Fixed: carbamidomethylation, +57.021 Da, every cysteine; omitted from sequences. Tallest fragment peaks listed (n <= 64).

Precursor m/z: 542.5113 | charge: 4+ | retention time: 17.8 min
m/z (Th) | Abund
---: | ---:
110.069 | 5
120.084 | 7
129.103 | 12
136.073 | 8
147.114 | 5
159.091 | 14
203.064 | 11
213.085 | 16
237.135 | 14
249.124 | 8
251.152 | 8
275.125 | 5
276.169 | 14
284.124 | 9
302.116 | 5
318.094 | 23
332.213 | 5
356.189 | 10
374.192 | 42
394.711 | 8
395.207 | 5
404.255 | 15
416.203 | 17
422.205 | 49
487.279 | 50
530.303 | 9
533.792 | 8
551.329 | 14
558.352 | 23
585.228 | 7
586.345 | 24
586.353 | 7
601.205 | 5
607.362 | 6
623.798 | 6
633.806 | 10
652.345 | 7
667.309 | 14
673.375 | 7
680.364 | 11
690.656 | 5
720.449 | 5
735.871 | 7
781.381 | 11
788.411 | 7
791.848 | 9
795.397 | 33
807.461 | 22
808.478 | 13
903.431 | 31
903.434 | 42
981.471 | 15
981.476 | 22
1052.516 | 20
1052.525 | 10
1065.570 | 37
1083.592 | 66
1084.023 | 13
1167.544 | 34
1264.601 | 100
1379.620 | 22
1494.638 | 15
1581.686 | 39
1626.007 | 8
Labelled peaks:
110.069,immonium H
159.091,immonium W
203.064,int(SD)
213.085,int(DP)
237.135,b2
251.152,int(HL)
275.125,int(HH)
276.169,y2
284.124,int(PDA)
318.094,int(SDD)
356.189,b3-H2O
374.192,b3
394.711,b7++
404.255,y3
422.205,y10+++
487.279,b4
551.329,y4
558.352,a5
585.228,int(PDAWD)
586.345,b5
623.798,y10-H2O++
673.375,b6
680.364,y5
788.411,b7
795.397,y6
903.431,b8
981.476,y7
1052.516,y8
1167.544,y9
1264.601,y10
1379.620,y11
1494.638,y12
1581.686,y13
Match: VHHLVSDDPDAWDEFKTR
Certainty: near certain
Other contenders: -
Theoretical neutral mass: 2166.0130 Da
Matched intensity: 64%
Backbone bonds with an ion: 15 of 17
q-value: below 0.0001
Neutral mass: 2166.016 Da
Residues the ladder does not order: V1-H2, T17-R18

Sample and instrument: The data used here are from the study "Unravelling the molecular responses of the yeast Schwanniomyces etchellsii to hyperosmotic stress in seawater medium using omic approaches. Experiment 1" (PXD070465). The sample: organism: Schwanniomyces etchellsii; strain: CECT 11406; material: yeast cells. Proteins were subjected to digestion with trypsin. The experiment used TripleTOF 6600+ as its mass spectrometer.